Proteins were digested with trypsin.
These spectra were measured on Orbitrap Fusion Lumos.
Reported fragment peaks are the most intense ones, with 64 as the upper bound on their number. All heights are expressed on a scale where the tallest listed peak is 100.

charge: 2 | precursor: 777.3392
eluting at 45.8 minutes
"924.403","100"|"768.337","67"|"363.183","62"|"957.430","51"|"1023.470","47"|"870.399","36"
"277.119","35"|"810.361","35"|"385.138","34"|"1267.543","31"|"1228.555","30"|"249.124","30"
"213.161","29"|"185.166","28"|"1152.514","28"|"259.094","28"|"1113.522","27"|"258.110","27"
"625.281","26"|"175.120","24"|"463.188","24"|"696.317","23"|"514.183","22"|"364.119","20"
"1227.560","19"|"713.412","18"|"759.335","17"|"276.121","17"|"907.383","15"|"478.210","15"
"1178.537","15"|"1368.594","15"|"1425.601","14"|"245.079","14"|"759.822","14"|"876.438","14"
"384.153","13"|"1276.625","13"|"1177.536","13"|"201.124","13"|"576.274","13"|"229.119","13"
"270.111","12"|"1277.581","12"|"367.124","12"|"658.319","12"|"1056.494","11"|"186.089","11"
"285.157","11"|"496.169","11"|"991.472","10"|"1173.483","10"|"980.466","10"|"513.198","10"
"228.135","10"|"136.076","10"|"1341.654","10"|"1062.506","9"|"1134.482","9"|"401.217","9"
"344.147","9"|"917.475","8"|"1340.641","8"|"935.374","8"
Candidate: QATDDVNNAFDGMR (confidence 0.99)
Precursor error: +4.0 ppm; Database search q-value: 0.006
Peak annotations: 175.120 (y1) | 363.183 (y3) | 478.210 (y4) | 625.281 (y5) | 696.317 (y6) | 810.361 (y7) | 924.403 (y8) | 1023.470 (y9) | 1425.601 (y13) | 907.383 (y8-NH3) | 513.198 (b5-H2O) | 514.183 (b5-NH3) | 1173.483 (b11-H2O) | 768.337 (precursor-H2O++)